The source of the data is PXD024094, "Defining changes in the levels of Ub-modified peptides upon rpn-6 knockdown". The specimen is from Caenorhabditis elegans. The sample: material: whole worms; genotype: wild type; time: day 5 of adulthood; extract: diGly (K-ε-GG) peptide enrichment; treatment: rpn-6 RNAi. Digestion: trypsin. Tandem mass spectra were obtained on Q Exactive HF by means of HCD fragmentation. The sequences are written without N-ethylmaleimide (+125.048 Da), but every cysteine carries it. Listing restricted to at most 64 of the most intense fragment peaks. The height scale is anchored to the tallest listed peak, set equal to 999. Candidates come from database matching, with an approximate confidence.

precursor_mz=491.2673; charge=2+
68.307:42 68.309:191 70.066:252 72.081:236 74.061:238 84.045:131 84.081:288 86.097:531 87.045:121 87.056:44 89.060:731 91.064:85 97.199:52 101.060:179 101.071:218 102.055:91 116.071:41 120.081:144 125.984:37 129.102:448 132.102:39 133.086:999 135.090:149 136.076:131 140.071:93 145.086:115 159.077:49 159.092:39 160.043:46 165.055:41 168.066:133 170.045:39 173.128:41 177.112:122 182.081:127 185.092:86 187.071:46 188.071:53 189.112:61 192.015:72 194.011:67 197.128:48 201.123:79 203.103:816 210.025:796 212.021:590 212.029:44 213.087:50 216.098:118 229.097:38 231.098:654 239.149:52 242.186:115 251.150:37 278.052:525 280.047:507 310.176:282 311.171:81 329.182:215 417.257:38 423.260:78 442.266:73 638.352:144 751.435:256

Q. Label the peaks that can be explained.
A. 182.081 y1, 310.176 y2, 423.260 y3, 638.352 y5, 751.435 y6, 231.098 b2, 213.087 b2-H2O, 74.061 a1, 203.103 a2, 311.171 int LSQ-H2O, 329.182 int LSQ, 442.266 int LSQI, 84.045 imm(E-H2O), 84.081 imm(K-NH3), 86.097 imm(L/I), 101.071 imm(Q), 102.055 imm(E), 136.076 imm(Y)

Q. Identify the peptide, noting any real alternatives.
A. TELSQIKY
Certainty: 0.98
Next best: none in contention

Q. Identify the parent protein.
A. Vitellogenin-1 (vit-1, P55155), residues 1036 to 1043 (other genes whose proteins hold it: 1).